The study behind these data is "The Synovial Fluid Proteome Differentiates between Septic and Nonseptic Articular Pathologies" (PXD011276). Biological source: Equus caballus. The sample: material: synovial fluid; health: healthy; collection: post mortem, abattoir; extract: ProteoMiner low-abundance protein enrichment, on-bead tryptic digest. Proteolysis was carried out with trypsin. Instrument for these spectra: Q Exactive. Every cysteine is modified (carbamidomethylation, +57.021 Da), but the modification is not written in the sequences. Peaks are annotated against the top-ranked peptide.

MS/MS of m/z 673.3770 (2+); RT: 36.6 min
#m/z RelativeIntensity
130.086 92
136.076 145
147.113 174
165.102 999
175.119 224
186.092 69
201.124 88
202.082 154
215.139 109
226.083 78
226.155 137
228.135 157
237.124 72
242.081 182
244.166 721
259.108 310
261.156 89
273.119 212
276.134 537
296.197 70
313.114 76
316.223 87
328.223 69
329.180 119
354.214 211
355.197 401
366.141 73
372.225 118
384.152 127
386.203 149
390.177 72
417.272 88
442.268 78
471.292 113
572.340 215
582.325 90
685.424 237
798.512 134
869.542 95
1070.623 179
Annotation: 130.086 (y_1-NH3) | 147.113 (y_1) | 201.124 (internal-TV) | 202.082 (internal-NS) | 215.139 (internal-LT) | 226.155 (y_2-H2O) | 228.135 (internal-VQ) | 244.166 (y_2) | 259.108 (b_2-NH3) | 273.119 (internal-NSA) | 276.134 (b_2) | 328.223 (internal-ILT) | 329.180 (internal-TVQ) | 354.214 (y_3-H2O) | 355.197 (y_3-NH3) | 372.225 (y_3) | 386.203 (internal-NSAI) | 390.177 (b_3) | 442.268 (internal-LTVQ) | 471.292 (y_4) | 572.340 (y_5) | 685.424 (y_6) | 798.512 (y_7) | 869.542 (y_8) | 1070.623 (y_10)
Candidate: FQNSAILTVQPK 99%
Molecular formula: C61H100N16O18
Theoretical neutral mass: 1344.7402 Da
Mass error: -0.5 ppm
Cleavages seen: 10 of 11
From protein: Complement C5 (C5, A0A9L0RMF3)
Order taken from the database: F1-Q2